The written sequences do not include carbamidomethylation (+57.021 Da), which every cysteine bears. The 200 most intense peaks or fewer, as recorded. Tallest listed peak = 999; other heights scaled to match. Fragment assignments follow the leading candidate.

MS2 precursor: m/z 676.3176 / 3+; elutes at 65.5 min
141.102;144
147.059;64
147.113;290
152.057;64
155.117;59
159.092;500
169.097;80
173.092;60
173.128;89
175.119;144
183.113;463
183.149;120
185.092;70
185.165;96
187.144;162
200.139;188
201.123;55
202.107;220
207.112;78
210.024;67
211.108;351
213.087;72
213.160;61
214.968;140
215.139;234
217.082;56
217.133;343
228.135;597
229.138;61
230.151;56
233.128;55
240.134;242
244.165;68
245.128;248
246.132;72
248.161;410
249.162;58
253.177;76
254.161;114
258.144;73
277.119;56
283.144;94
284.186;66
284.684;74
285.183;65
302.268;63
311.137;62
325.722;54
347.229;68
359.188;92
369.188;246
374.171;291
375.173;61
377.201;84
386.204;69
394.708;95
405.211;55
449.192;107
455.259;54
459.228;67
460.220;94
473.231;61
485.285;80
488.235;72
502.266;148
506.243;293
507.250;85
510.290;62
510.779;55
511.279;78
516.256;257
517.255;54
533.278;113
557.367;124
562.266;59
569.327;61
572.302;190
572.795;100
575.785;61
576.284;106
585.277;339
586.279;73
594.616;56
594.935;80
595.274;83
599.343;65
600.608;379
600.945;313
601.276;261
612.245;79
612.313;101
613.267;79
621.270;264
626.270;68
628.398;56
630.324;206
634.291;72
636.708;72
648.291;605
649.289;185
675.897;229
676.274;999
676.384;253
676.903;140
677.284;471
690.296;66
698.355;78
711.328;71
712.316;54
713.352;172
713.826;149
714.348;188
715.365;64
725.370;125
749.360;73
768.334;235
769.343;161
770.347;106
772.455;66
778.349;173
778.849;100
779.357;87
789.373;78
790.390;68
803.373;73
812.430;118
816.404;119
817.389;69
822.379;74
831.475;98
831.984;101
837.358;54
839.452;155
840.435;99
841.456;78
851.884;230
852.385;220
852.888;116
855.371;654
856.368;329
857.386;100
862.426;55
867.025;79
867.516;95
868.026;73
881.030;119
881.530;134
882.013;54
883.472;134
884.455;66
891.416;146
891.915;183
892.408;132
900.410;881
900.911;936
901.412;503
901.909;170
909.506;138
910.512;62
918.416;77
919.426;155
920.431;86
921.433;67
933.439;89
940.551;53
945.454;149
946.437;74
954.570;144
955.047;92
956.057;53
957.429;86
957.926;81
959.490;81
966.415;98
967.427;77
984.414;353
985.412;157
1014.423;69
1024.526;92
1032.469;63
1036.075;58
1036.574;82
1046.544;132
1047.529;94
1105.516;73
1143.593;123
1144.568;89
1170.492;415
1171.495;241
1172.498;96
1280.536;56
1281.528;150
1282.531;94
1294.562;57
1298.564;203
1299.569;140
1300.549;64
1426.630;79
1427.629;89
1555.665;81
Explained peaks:
y1	147.113
Imm-W	159.092
a2	200.139
b2-NH3	211.108
internal ES	217.082
internal PF-CO	217.133
b2	228.135
b2 M+1	229.138
y2-H2O	230.151
internal EK-H2O	240.134
internal PF	245.128
internal PF M+1	246.132
y2	248.161
y2 M+1	249.162
internal EK	258.144
internal FE	277.119
y5 2+	311.137
y3-H2O	359.188
internal PFE	374.171
internal PFE M+1	375.173
y3	377.201
internal EKQ	386.204
internal FEK	405.211
y4-H2O	488.235
internal PFEK	502.266
y4	506.243
y4 M+1	507.250
y14 3+	600.608
y14 3+ M+1	600.945
y14 3+ M+2	601.276
y5	621.270
internal PFEKQ	630.324
y11 2+	713.826
y6	768.334
y6 M+1	769.343
y6 M+2	770.347
y12 2+	778.349
y12 2+ M+1	778.849
y12 2+ M+2	779.357
internal PFEKQW	816.404
y7-H2O	837.358
b7-H2O	839.452
b7-NH3	840.435
y13 2+	851.884
y13 2+ M+1	852.385
y13 2+ M+2	852.888
y7	855.371
y7 M+1	856.368
y14-H2O 2+	891.416
y14-H2O 2+ M+1	891.915
y14 2+	900.410
y14 2+ M+1	900.911
y14 2+ M+2	901.412
y14 2+ M+3	901.909
y15 2+	957.429
y15 2+ M+1	957.926
y8-H2O	966.415
y8-H2O M+1	967.427
y8	984.414
y8 M+1	985.412
y9	1170.492
y9 M+1	1171.495
y9 M+2	1172.498
y10-H2O	1280.536
y10-NH3	1281.528
y10-NH3 M+1	1282.531
y10	1298.564
y10 M+1	1299.569
y11	1426.630
y11 M+1	1427.629
y12	1555.665
Proposed peptide: INPFEKQWESFDEETK
Estimated confidence: 99%
PTMs: none
Calculated monoisotopic mass: 2025.9320 Da
Precursor mass error: -0.5 ppm
Intensity explained: 50%
Cleavages seen: 15 of 15
From protein: Chlorophyll binding protein (LHC, D7FKU4)
Organism: Ectocarpus siliculosus

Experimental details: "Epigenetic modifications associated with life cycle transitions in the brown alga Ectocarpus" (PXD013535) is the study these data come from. Sample organism: Ectocarpus siliculosus. The study surveys histone post-translational modifications in the brown alga Ectocarpus by mass spectrometry of gel-purified histones. It combines this census with ChIP-seq and RNA-seq of sporophyte and gametophyte generations to relate histone marks to generation-biased gene expression. The deposited runs are identification runs. Sample details: strain: Ec32; material: histones from isolated nuclei; extract: acid-extracted histones, SDS-PAGE gel band, protease digest. The peptides result from digestion with trypsin. MS instrument: Q Exactive HF-X | fragmentation: HCD.